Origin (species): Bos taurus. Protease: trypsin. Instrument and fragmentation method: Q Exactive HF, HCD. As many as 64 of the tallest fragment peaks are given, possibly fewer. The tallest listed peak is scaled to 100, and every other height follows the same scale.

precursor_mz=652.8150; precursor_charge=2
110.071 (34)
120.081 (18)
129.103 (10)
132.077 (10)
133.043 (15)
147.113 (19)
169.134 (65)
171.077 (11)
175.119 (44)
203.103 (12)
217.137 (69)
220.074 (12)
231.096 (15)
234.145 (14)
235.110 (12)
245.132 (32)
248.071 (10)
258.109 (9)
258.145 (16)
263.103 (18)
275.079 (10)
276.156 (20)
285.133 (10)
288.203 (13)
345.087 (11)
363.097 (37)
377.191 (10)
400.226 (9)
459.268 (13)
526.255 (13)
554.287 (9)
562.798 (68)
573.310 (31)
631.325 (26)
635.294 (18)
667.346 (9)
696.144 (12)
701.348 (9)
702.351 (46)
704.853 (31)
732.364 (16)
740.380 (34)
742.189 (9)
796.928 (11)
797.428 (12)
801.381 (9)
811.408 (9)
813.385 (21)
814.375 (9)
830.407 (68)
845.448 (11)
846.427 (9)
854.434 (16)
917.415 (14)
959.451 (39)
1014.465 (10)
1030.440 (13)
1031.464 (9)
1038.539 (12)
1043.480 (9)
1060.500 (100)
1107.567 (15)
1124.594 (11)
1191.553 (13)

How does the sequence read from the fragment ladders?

The precursor, m/z 652.8150 with charge state 2+, has neutral mass 1303.615 Da.

y ions in order from the C-terminus, measured from water plus a proton (19.018):
y1 175.119: +156.101 = R
y2 288.203: +113.084 = L/I
y4 459.268: +171.065 = a gap that may be G + N (this step gives no order)
y5 573.310: +114.042 = N
y6 702.351: +129.041 = E
y7 830.407: +128.056 = Q
y8 959.451: +129.044 = E
y9 1060.500: +101.049 = T
MH+ exceeds the last y ion by 244.12, corresponding to a gap that may be F + P, or L/I + M (this step gives no order)

Result: {244.12}TEQEN{171.065}LR, incomplete where a mass is shown. L = Leu or Ile.

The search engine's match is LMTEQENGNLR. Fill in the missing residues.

LM accounts for the 244.12 gap (calc. 244.125).
GN accounts for the 171.065 gap (calc. 171.064).
The peptide's calculated mass is 1303.619 Da.

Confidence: 99%
Identified fragments: 175.119 = y1, 217.137 = a2, 245.132 = b2, 288.203 = y2, 459.268 = y4, 573.310 = y5, 702.351 = y6, 813.385 = y7-NH3, 830.407 = y7, 959.451 = y8, 1043.480 = y9-NH3, 1060.500 = y9